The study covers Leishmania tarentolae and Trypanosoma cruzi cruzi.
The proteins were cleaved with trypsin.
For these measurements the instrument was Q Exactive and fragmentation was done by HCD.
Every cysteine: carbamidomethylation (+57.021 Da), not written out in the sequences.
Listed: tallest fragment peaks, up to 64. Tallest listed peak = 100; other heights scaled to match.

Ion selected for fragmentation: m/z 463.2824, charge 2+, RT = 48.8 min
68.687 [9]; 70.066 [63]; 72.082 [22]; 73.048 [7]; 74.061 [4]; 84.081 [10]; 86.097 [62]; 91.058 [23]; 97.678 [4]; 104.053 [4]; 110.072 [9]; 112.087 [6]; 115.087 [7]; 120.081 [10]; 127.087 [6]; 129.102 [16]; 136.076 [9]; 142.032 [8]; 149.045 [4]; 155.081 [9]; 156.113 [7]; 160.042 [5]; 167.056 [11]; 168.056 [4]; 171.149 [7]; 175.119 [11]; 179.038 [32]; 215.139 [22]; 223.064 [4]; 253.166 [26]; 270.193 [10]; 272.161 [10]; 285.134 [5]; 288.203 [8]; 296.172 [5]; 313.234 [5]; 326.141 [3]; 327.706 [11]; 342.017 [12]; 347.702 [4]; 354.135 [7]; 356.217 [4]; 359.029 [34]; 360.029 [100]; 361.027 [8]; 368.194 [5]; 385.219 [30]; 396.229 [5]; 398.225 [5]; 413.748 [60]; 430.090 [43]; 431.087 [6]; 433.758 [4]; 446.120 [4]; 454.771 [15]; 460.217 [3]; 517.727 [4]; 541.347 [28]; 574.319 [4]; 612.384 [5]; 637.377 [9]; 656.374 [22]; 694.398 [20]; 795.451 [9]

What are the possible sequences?
1) IRDLRGPV, strong, 85%

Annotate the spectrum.
- Imm-P, 70.066
- Imm-L/I, 86.097
- b3, 385.219
- y5, 541.347
- b2-NH3, 253.166
- y6, 656.374
- Imm-V, 72.082
- y2, 215.139
- b6-NH3, 694.398
- precursor-NH3(2+), 454.771
- b5(2+), 327.706
- y3, 272.161
- b2, 270.193
- int(GP), 155.081
- b5-NH3, 637.377
- y7-NH3, 795.451
- Imm-R-NH3, 112.087
- int(GP-CO), 127.087
- y7-NH3(2+), 398.225
- b3-NH3, 368.194
- b7-NH3(2+), 396.229
- b6-NH3(2+), 347.702
- b6(2+), 356.217

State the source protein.
Fungal lipase-type domain-containing protein (LtaPh_3521900, A0A640KYU5, Leishmania tarentolae), residues 539 to 546.

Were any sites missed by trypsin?
2 left uncut: after R2 and R5.

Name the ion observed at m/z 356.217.
m/z 356.217 is due to b6(2+), that is, the first 6 residues (IRDLRG), charge 2+.

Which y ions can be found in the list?
y2, y3, y5 and y6.